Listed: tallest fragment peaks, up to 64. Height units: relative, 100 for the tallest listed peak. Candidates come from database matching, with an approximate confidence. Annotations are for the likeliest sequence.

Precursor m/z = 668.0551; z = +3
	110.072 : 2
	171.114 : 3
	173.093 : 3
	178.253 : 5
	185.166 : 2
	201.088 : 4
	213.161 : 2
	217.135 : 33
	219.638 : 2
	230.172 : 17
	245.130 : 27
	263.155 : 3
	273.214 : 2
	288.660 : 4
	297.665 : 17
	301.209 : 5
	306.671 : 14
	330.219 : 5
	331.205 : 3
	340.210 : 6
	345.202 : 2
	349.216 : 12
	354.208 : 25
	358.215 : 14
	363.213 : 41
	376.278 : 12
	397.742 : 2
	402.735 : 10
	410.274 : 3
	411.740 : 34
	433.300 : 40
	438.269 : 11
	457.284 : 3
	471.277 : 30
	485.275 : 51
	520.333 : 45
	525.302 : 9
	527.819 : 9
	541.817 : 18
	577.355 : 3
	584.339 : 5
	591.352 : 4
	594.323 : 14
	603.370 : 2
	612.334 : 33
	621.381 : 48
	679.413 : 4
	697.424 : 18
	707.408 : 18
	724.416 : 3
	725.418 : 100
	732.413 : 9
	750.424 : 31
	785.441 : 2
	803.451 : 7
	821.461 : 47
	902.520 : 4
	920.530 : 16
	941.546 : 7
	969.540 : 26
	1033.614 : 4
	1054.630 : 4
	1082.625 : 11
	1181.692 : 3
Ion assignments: 376.28 [y1 +K[TMT6plex]]; 433.30 [y2 +G]; 520.33 [y3 +S]; 621.38 [y4 +T]; 750.42 [y5 +E]; 821.46 [y6 +A]; 920.53 [y7 +V]; 1033.61 [y8 +L]; 301.21 [b1 +[TMT6plex]-A]; 438.27 [b2 +H]; 219.64 [b2^2+]; 525.30 [b3 +S]; 263.16 [b3^2+]; 612.33 [b4 +S]; 306.67 [b4^2+]; 725.42 [b5 +L]; 363.21 [b5^2+]; 411.74 [b6^2+ +P]; 969.54 [b7 +F]; 485.28 [b7^2+]; 1082.63 [b8 +L]; 541.82 [b8^2+]; 1181.69 [b9 +V]; 591.35 [b9^2+]; 603.37 [y4-H2O]; 732.41 [y5-H2O]; 803.45 [y6-H2O]; 902.52 [y7-H2O]; 594.32 [b4-H2O]; 297.67 [b4-H2O^2+]; 707.41 [b5-H2O]; 354.21 [b5-H2O^2+]; 402.74 [b6-H2O^2+]; 273.21 [a1]; 410.27 [a2]; 584.34 [a4]; 697.42 [a5]; 941.55 [a7]; 1054.63 [a8]; 171.11 [int VA]; 173.09 [int AE-CO]; 185.17 [int LV-CO]; 201.09 [int AE]; 213.16 [int LV]; 217.14 [int PF-CO]; 245.13 [int PF]; 358.22 [int LPF]; 457.28 [int PFLV]; 110.07 [Imm-H]; 230.17 [whole tag]
Peptide matches:
* [TMT6plex]-AHSSLPFLVAETSGK[TMT6plex] [firm]
PTMs: a TMT 6/10/11-plex tag on the N-terminus and a TMT 6/10/11-plex tag on K15 | Theoretical neutral mass: 2001.1301 Da | Precursor error: +6.7 ppm | Taxon: Desulfitobacterium hafniense | Precursor neutral mass: 2001.143 Da

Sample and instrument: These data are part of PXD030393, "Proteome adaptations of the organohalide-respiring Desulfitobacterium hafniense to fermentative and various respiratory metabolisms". The sample comes from Desulfitobacterium hafniense DCB-2. Recorded for this sample: strain: DCB-2; material: cells; extract: OFF-Gel peptide fraction; fraction: 09. Proteins were cut into peptides with trypsin. How were the spectra acquired? On Orbitrap Fusion Lumos, using HCD.